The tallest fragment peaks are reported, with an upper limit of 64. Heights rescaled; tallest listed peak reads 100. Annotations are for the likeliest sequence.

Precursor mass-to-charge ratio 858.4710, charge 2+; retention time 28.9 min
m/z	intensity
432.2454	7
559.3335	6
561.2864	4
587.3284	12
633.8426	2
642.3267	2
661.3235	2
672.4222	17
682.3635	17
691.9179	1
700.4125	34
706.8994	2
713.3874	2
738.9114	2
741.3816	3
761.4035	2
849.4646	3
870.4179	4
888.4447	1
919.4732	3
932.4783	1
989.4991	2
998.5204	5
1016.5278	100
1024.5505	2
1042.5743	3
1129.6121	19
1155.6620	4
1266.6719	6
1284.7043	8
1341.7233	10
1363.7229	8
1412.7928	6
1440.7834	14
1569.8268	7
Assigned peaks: y4 = 432.2454; y5 +E = 561.2864; y7 +SI = 761.4035; y9 +GT = 919.4732; y10 +P = 1016.5278; y11 +L = 1129.6121; y12 +H = 1266.6719; y12++ = 633.8426; y13 +P = 1363.7229; y13++ = 682.3635; y14++ +L = 738.9114; b5 = 587.3284; b6 +L = 700.4125; b10 = 1042.5743; b11 +I = 1155.6620; b12 +E = 1284.7043; b13 +G = 1341.7233; b14 +V = 1440.7834; b15 +E = 1569.8268; y10-H2O = 998.5204; b10-H2O = 1024.5505; a5 = 559.3335; a6 = 672.4222; a14 = 1412.7928; p-H2O++ = 849.4646
Shortlist:
1. [Gln->pyro-Glu]-QKLPHLPGTSIEGVEK (confidence 0.99)
Molecular formula: C77H126N20O24
Theoretical neutral mass: 1714.9254 Da
Matched intensity: 94%
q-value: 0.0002
Neutral mass: 1714.927 Da
Order taken from the database: Q1-K2, G8-T9

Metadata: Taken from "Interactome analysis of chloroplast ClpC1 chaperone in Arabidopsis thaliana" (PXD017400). The sample under study is from Arabidopsis thaliana. The protease used was trypsin. Recorded on Q Exactive.